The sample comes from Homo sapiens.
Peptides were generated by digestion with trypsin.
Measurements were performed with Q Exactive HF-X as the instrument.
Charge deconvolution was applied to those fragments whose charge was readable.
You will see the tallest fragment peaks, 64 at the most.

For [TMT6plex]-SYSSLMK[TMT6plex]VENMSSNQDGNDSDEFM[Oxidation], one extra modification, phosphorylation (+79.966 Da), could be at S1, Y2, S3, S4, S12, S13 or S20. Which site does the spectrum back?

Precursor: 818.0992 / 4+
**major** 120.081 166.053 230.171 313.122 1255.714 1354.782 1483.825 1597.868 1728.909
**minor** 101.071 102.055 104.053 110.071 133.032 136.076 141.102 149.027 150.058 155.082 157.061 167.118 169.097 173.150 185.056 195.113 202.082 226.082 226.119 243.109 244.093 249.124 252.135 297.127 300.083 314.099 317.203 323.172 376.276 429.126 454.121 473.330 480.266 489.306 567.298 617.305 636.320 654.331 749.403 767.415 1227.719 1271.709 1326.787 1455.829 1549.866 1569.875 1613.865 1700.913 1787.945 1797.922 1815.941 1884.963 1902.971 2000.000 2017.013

The site is S20, that is, [TMT6plex]-SYSSLMK[TMT6plex]VENMSSNQDGNDS[Phospho]DEFM[Oxidation]. Judged by b13 at 1902.971 and b14 at 2017.013, the fit is to S20 and not to S13. Take b12 at 1815.941, b13 at 1902.971 and b14 at 2017.013: this evidence fits S20 and not S12. Checked against b7 at 1255.714, b9 at 1483.825 and b10 at 1597.868: S20 fits, no fit for S4.

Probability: 0.95
Ions assigned: 166.053: y1, 313.122: y2, 317.203: b1, 480.266: b2, 567.298: b3, 654.331: b4, 767.415: b5, 1255.714: b7, 1354.782: b8, 1483.825: b9, 1597.868: b10, 1728.909: b11, 1815.941: b12, 1902.971: b13, 2017.013: b14, 249.124: y2-64, 636.320: b4-18, 749.403: b5-18, 1797.922: b12-18, 1884.963: b13-18, 2000.000: b14-17, 1227.719: a7, 1326.787: a8, 1455.829: a9, 1569.875: a10, 1700.913: a11, 1787.945: a12, 202.082: internal SN, 226.082: internal EN-18, 243.109: internal NQ, 244.093: internal EN, 489.306: internal MK[TMT6plex], 101.071: imm(Q), 102.055: imm(E), 104.053: imm(M), 120.081: imm(F), 136.076: imm(Y), 230.171: cleaved tag